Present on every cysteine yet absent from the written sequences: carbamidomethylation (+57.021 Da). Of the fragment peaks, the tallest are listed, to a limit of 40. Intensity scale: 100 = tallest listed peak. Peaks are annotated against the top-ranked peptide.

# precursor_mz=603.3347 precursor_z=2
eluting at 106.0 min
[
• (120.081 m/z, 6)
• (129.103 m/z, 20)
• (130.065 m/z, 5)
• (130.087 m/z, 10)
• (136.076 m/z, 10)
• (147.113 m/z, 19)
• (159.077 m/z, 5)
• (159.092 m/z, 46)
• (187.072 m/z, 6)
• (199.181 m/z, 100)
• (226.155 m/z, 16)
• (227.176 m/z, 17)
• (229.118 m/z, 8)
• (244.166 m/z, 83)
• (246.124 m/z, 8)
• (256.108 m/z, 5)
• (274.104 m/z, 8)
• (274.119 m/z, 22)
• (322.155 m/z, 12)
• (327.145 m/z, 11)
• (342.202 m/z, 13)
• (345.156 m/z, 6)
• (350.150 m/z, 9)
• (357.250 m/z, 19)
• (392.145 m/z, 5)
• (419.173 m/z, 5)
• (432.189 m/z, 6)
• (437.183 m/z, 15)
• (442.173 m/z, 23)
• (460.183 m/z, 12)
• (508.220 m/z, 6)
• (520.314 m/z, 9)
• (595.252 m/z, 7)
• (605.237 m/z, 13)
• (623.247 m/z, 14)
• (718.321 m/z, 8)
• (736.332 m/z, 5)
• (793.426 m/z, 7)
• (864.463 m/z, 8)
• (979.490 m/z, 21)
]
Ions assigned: 129.10 y1-H2O, 130.09 y1-NH3, 136.08 imm Y, 147.11 y1, 159.08 AS internal, 159.09 imm W, 187.07 DA internal, 199.18 a2, 226.16 y2-H2O, 227.18 b2, 229.12 LD internal, 244.17 y2, 246.12 SW-CO internal, 256.11 SW-H2O internal, 274.10 DAS internal, 274.12 SW internal, 322.16 WY-CO internal, 327.15 ASW-H2O internal, 342.20 b3, 345.16 ASW internal, 350.15 WY internal, 357.25 y3, 419.17 SWY-H2O internal, 437.18 SWY internal, 460.18 DASW internal, 508.22 ASWY internal, 520.31 y4, 793.43 y6, 864.46 y7, 979.49 y8
Match: LLDASWYLPK - 0.99
PTMs: none | Molecular formula: C59H88N12O15 | Calculated mass: 1204.6492 Da | Intensity explained: 85% | Backbone bonds with an ion: 7 of 9 | Organism: Mus musculus | Measured neutral mass: 1204.655 Da | Residues the ladder does not order: S5-W6

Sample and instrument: Material from Mus musculus was analysed. Recorded for this sample: strain: C57BL/6J; material: isolated lung alveolar type 2 cells; genotype: wild type (WT/CreERT). The enzyme used for digestion was trypsin. Instrument = Q Exactive HF; fragmentation = HCD.